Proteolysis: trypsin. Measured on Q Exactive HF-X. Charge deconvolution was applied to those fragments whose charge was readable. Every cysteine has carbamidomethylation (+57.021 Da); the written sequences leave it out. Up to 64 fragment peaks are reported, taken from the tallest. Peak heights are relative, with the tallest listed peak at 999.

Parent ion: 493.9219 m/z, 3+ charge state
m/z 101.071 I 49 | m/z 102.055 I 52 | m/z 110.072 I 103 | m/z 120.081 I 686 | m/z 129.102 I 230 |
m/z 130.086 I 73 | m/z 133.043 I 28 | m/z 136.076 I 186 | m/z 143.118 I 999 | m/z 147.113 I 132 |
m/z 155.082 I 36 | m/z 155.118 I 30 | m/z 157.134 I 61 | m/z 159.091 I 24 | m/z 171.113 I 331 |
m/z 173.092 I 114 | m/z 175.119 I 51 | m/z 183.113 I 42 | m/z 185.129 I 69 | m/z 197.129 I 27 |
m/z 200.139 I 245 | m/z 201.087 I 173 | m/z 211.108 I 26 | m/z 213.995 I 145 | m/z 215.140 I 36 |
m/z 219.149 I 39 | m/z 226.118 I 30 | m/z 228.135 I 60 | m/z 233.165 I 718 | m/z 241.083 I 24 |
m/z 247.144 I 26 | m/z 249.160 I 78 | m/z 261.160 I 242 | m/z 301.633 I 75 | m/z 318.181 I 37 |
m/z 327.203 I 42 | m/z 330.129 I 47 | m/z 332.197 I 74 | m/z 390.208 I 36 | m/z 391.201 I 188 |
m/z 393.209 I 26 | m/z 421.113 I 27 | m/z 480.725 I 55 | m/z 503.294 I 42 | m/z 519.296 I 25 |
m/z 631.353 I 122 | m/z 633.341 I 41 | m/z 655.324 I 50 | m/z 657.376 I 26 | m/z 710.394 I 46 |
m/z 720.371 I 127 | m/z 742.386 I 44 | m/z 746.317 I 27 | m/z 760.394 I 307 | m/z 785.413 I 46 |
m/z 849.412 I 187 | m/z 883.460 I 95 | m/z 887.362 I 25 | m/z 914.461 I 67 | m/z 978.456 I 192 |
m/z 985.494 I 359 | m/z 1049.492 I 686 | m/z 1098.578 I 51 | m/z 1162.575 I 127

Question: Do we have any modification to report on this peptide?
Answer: Yes, namely oxidation on M12.

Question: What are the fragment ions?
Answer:
y1+ +K: 147.113
y3+ +PM[+15.9949]: 391.201
y4+ +K: 519.296
y5+ +N: 633.341
y6+ +S: 720.371
y7+ +E: 849.412
y8+ +E: 978.456
y9+ +A: 1049.492
y10+ +I: 1162.575
y11++ +F: 655.324
b2+ +AV: 171.113
b3+ +F: 318.181
b7+: 760.394
y1-H2O+: 129.102
y1-NH3+: 130.086
y3-CH4SO+: 327.203
y7-CH4SO+: 785.413
y8-CH4SO+: 914.461
y8-H2O++: 480.725
y9-CH4SO+: 985.494
y10-CH4SO+: 1098.578
a2+: 143.118
int. IA-CO: 157.134
int. AE-CO: 173.092
int. IA: 185.129
int. AE: 201.087
int. VF-CO: 219.149
int. FI-CO: 233.165
int. VF: 247.144
int. FI: 261.160
int. AEE: 330.129
int. FIA: 332.197
imm(E): 102.055
imm(F): 120.081

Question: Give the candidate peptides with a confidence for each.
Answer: AVFIAEESNKPM[+15.9949]K
Confidence: 99%